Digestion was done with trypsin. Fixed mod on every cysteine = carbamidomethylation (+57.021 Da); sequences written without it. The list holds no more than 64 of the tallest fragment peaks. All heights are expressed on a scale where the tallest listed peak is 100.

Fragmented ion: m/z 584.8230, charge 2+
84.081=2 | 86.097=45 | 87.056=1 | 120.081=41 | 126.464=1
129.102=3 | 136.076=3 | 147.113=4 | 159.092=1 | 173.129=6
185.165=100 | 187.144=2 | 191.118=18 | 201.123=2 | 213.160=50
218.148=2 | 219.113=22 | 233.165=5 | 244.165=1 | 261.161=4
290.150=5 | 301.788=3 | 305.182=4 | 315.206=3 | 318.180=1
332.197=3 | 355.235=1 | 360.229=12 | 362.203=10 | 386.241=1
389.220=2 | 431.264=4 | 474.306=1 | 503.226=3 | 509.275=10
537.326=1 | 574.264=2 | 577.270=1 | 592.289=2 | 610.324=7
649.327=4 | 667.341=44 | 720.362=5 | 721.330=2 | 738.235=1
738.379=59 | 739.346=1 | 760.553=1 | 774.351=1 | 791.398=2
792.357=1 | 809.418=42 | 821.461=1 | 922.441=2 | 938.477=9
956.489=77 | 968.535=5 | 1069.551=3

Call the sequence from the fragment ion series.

The neutral mass of the precursor (m/z 584.8230, 2+) is 1167.631 Da.

y ions read from the C-terminal end; the starting point is water plus a proton (19.018):
y1 147.113: +128.095 = K
y2 218.148: +71.035 = A
y3 305.182: +87.034 = S
y4 362.203: +57.021 = G
y5 509.275: +147.072 = F
y6 610.324: +101.049 = T
y7 667.341: +57.017 = G
y8 738.379: +71.038 = A
y9 809.418: +71.039 = A
y10 956.489: +147.071 = F
Step from the last y ion to MH+: 212.15 = perhaps L/I + V (order unknown)

Series: b; read from: N-terminus; start: a proton (1.007):
b2 213.160: +212.153 = perhaps L/I + V (order unknown)
b3 360.229: +147.069 = F
b4 431.264: +71.035 = A

Reading, N- to C-terminus: <212.153>FAAGTFGSAK (unresolved stretches are given as masses).

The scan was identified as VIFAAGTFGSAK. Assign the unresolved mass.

Gap 212.153 -> VI (212.152)
Calculated mass 1167.629 Da; observed 1167.631 Da.

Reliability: confident
Peak identities:
147.113 y1
218.148 y2
305.182 y3
362.203 y4
509.275 y5
610.324 y6
667.341 y7
738.379 y8
809.418 y9
956.489 y10
213.160 b2
360.229 b3
431.264 b4
129.102 y1-H2O
201.123 y2-NH3
649.327 y7-H2O
720.362 y8-H2O
791.398 y9-H2O
938.477 y10-H2O
185.165 a2
191.118 int. FA-CO
219.113 int. FA
233.165 int. IF-CO
261.161 int. IF
290.150 int. FAA
332.197 int. IFA
84.081 imm(K-NH3)
86.097 imm(L/I)
120.081 imm(F)